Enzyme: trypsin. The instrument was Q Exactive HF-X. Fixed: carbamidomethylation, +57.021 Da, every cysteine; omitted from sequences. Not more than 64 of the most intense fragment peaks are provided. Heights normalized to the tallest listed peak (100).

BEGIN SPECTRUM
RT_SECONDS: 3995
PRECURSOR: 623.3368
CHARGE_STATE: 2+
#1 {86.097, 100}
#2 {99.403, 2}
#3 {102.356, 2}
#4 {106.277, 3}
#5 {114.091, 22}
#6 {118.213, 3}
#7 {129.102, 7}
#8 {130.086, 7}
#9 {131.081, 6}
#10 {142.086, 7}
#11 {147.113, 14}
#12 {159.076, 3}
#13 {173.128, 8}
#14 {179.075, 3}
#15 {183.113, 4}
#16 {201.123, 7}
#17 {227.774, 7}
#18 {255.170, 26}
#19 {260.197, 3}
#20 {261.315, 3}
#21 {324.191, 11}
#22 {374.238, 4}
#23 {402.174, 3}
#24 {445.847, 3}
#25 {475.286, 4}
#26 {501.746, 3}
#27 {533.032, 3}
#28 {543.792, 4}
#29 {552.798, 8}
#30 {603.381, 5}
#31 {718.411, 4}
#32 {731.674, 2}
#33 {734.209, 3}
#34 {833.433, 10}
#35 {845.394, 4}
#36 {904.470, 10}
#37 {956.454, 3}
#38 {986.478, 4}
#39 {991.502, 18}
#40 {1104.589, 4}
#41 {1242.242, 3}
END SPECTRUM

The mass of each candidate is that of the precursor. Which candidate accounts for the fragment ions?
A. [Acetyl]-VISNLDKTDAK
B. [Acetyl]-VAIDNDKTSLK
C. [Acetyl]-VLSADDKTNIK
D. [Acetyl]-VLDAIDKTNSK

Answer: C

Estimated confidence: 99%
Annotated peaks:
ion	m/z
L/I immonium	86.097
a1	114.091
y1-H2O	129.102
y1-NH3	130.086
internal SA-CO	131.081
b1	142.086
y1	147.113
internal SA	159.076
internal LS-CO	173.128
internal LS-H2O	183.113
internal LS	201.123
b2	255.170
y2	260.197
b3-H2O	324.191
y3	374.238
y4	475.286
y10-H2O++	543.792
y10++	552.798
y5	603.381
y6	718.411
y7	833.433
y8	904.470
b9	986.478
y9	991.502
y10	1104.589